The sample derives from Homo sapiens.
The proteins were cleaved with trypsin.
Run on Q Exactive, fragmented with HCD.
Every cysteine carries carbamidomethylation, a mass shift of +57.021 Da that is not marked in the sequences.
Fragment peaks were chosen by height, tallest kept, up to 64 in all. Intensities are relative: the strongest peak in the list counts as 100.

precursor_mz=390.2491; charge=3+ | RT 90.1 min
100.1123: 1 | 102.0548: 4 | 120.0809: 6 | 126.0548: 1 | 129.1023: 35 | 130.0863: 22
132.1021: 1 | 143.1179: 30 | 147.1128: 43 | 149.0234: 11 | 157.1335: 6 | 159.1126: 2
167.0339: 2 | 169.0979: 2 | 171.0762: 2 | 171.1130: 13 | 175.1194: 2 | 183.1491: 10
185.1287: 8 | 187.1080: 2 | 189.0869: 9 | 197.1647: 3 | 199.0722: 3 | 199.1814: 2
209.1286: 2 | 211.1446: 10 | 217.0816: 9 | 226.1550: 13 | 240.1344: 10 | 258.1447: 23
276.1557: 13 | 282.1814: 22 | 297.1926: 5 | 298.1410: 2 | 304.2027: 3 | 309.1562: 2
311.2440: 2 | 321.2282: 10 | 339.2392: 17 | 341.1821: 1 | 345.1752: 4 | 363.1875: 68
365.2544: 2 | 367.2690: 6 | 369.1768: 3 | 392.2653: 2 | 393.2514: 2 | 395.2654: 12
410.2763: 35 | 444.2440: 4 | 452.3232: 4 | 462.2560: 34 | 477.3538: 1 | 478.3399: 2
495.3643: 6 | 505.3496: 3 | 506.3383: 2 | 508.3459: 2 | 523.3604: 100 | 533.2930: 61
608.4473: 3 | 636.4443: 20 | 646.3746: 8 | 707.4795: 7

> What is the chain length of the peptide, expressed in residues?
11 amino acid residues.

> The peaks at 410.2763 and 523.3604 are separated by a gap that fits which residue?
A gap of 113.0841 fits leucine or isoleucine (L/I), residue mass 113.0841.

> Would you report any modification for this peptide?
Negative.

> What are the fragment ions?
147.1128 (y_1), 276.1557 (y_2), 363.1875 (y_3), 462.2560 (y_4), 533.2930 (y_5), 646.3746 (y_6), 226.1550 (b_2), 339.2392 (b_3), 410.2763 (b_4), 523.3604 (b_5), 636.4443 (b_6), 707.4795 (b_7), 129.1023 (y_1-18), 130.0863 (y_1-17), 258.1447 (y_2-18), 345.1752 (y_3-18), 444.2440 (y_4-18), 209.1286 (b_2-17), 321.2282 (b_3-18), 392.2653 (b_4-18), 393.2514 (b_4-17), 505.3496 (b_5-18), 506.3383 (b_5-17), 395.2654 (b_8-17^2), 311.2440 (a_3), 495.3643 (a_5), 608.4473 (a_6), 143.1179 (internal AV-28), 157.1335 (internal IA-28), 159.1126 (internal VS-28), 169.0979 (internal VS-18), 171.1130 (internal AV), 183.1491 (internal PI-28), 185.1287 (internal IA), 187.1080 (internal VS), 189.0869 (internal SE-28), 199.0722 (internal SE-18), 211.1446 (internal PI), 217.0816 (internal SE), 282.1814 (internal PIA), 508.3459 (internal PIALI), 102.0548 (immonium E)

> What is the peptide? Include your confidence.
1) KPIALIAVSEK, probability 0.99

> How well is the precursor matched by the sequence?
The deviation from the calculated m/z of 390.2482 is +2.4 ppm.

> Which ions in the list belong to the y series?
y1, y2, y3, y4, y5 and y6.